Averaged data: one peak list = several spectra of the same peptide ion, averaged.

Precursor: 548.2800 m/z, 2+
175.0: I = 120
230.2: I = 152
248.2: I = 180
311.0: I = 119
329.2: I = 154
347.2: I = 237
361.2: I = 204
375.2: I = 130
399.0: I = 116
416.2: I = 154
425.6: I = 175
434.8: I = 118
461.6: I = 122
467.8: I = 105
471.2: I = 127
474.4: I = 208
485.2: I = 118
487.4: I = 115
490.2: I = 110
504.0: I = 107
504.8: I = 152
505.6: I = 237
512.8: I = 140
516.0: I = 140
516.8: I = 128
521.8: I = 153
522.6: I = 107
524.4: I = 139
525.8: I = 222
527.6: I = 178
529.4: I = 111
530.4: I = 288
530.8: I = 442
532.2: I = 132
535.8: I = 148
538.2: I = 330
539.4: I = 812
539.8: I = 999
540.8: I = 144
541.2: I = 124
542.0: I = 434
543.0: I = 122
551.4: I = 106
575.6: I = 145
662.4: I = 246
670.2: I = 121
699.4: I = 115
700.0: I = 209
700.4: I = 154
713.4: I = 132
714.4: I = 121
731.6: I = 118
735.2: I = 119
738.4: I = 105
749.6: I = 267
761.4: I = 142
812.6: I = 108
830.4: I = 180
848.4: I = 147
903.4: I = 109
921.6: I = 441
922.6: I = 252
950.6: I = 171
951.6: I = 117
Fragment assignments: [(248.2, "y2 +TK"), (361.2, "y3 +I"), (474.4, "y4 +L"), (662.4, "y6 +ST"), (749.6, "y7 +S"), (921.6, "y9 +GD"), (504.8, "y10++ +S"), (175.0, "b2 +SS"), (347.2, "b4 +GD"), (848.4, "b9"), (230.2, "y2-H2O"), (329.2, "b4-H2O"), (416.2, "b5-H2O"), (539.4, "parent-H2O++"), (922.6, "y9 13C")]
Top candidate: SSGDSSTLITK
Chance of being right: 99%
Chemical formula: C44H78N12O20 | Calculated monoisotopic mass: 1094.5455 Da | Share of listed intensity explained: 31% | Backbone bonds with an ion: 7 of 10

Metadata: The sample analysed here came from Danio rerio. Fragmentation mode: CID. Fragment masses are of low resolution, good to about 0.5 m/z.